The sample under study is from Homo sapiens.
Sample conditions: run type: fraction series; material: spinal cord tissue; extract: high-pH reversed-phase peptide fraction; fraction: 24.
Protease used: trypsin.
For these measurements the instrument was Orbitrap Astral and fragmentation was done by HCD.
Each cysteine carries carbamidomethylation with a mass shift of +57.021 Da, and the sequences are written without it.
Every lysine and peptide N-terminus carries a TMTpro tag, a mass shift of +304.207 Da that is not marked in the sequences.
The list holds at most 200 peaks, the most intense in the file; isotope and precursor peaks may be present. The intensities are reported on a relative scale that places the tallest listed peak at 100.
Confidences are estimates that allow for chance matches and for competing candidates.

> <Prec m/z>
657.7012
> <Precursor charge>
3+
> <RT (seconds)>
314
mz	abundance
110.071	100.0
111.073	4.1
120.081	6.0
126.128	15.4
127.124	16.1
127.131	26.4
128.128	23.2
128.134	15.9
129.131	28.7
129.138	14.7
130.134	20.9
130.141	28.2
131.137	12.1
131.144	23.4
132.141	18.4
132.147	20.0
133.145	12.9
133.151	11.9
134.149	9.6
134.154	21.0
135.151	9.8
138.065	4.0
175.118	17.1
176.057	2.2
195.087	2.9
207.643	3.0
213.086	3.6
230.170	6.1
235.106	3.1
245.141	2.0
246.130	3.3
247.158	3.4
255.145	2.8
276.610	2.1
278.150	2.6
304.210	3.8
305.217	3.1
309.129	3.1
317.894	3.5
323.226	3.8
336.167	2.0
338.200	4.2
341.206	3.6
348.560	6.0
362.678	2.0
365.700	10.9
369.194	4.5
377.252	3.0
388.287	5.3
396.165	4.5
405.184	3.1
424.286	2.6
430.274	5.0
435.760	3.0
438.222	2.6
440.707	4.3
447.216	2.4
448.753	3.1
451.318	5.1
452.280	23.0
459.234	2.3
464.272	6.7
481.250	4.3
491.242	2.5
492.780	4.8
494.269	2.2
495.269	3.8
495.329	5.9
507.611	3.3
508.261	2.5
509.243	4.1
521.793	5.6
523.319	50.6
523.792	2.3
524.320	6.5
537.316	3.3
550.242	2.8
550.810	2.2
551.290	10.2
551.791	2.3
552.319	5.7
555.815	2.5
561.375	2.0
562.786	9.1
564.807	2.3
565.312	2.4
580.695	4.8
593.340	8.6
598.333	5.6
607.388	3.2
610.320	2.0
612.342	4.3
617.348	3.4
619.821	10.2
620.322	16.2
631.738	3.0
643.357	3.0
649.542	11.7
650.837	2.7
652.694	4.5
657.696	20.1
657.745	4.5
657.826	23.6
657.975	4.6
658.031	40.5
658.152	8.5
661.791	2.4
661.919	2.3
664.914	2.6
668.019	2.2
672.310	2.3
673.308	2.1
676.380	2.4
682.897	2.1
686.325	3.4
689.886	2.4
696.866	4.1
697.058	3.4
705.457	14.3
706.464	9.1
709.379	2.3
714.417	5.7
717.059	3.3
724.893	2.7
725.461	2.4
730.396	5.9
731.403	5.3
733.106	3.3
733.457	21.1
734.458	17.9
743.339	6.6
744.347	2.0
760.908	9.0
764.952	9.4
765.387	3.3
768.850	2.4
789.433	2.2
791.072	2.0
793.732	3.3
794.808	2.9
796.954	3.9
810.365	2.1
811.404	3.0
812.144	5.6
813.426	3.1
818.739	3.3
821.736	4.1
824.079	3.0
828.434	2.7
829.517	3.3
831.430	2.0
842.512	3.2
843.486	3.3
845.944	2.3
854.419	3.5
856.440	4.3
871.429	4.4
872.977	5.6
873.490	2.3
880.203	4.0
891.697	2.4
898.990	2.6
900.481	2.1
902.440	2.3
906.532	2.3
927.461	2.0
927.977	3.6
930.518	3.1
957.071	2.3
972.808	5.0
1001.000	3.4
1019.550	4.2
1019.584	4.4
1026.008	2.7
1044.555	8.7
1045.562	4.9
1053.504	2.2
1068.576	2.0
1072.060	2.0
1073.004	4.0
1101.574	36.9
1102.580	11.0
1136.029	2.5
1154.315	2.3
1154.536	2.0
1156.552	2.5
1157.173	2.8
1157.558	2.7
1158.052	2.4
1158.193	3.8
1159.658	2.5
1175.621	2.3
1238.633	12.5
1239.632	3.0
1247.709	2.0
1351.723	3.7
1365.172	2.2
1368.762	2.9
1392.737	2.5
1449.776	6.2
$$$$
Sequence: FAPLHGGGSLHYALAR 0.99
Modifications: only the fixed ones
Monoisotopic mass: 1970.0811 Da
Matched intensity: 60%
Backbone bonds with an ion: 13 of 15
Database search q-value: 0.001
Species: Homo sapiens
Measured neutral mass: 1970.082 Da
Order not shown by the fragments: A13-A15
Explained peaks: Imm-H = 110.071; Imm-H iso1 = 111.073; Imm-F = 120.081; reporter ion = 126.128; reporter ion = 127.124; reporter ion = 127.131; reporter ion = 128.128; reporter ion = 128.134; reporter ion = 129.131; reporter ion = 129.138; reporter ion = 130.134; reporter ion = 130.141; reporter ion = 131.137; reporter ion = 131.144; reporter ion = 132.141; reporter ion = 132.147; reporter ion = 133.145; reporter ion = 133.151; reporter ion = 134.149; reporter ion = 134.154; reporter ion = 135.151; y(1) = 175.118; int HG = 195.087; int YA = 235.106; int HGGG = 309.129; y(6)^2+ = 365.700; a(1) = 424.286; y(4) = 430.274; b(5)^2+ = 435.760; b(1) = 452.280; b(6)^2+ = 464.272; b(7)^2+ = 492.780; y(9)^2+ = 494.269; a(2) = 495.329; b(2) = 523.319; b(2) iso1 = 524.320; y(11)^2+ = 551.290; y(11)^2+ iso1 = 551.791; b(9)^2+ = 564.807; b(9)^2+ iso1 = 565.312; y(5) = 593.340; b(10)-18^2+ = 612.342; y(12)^2+ = 619.821; parent^3+ = 657.696; b(11)^2+ = 689.886; a(4) = 705.457; a(4) iso1 = 706.464; y(14)^2+ = 724.893; y(6) = 730.396; y(6) iso1 = 731.403; b(4) = 733.457; b(4) iso1 = 734.458; y(7) = 843.486; b(15)^2+ = 898.990; y(8) = 930.518; y(10) = 1044.555; y(10) iso1 = 1045.562; y(11) = 1101.574; y(11) iso1 = 1102.580; y(12) = 1238.633; y(12) iso1 = 1239.632; y(13) = 1351.723